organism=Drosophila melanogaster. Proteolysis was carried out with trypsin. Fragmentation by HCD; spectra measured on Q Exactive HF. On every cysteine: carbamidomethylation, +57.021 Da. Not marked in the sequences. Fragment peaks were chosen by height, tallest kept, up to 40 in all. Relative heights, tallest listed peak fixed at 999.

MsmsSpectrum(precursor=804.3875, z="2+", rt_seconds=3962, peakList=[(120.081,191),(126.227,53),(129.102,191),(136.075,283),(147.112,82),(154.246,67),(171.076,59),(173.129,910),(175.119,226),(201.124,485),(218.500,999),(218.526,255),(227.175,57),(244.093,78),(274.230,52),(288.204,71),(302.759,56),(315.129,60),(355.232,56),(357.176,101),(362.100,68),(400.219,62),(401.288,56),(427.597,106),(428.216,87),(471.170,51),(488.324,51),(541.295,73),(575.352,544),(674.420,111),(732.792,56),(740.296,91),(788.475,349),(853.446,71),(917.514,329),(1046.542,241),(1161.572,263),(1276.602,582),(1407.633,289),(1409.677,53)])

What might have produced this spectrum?
SLMDDEENVSSLLR (90%)

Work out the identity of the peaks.
175.119 (y1) | 288.204 (y2) | 401.288 (y3) | 488.324 (y4) | 575.352 (y5) | 674.420 (y6) | 917.514 (y8) | 1046.542 (y9) | 1161.572 (y10) | 1276.602 (y11) | 1407.633 (y12) | 201.124 (b2) | 173.129 (a2) | 227.175 (internal LL) | 244.093 (internal EN) | 362.100 (internal MDD)

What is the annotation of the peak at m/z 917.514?
m/z 917.514 is y8: the last 8 residues (ENVSSLLR), charge 1+.

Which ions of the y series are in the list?
y1, y2, y3, y4, y5, y6, y8, y9, y10, y11 and y12.